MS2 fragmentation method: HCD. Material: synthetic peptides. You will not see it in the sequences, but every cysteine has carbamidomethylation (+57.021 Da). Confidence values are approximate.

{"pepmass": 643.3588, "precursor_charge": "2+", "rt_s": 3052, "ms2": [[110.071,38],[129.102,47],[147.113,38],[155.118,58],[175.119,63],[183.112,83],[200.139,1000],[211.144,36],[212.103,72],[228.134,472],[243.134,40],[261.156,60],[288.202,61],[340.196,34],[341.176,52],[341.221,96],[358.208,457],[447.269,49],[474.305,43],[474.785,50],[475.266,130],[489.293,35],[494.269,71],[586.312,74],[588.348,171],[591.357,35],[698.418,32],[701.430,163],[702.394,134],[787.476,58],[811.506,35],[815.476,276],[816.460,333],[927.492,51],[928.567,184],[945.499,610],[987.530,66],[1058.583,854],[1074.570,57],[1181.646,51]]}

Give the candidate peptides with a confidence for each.
NIIEDLNSVIR
Reliability: high, 99%

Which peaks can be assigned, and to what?
a2	200.139
y9	1058.583
y8	945.499
b2	228.134
y7	816.460
y5	588.348
y6	701.430
b3	341.221
y1	175.119
y2	288.202
y8-H2O	927.492
y4	474.305
internal-IE	243.134

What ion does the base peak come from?
Peak at m/z 200.139, assigned a2: the first 2 residues (NI), charge 1+, minus CO.

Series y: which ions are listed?
y1, y2, y4, y5, y6, y7, y8 and y9.

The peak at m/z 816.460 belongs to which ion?
The annotation at m/z 816.460 is y7, which stands for the last 7 residues (DLNSVIR), charge 1+.

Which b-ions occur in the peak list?
b2 and b3.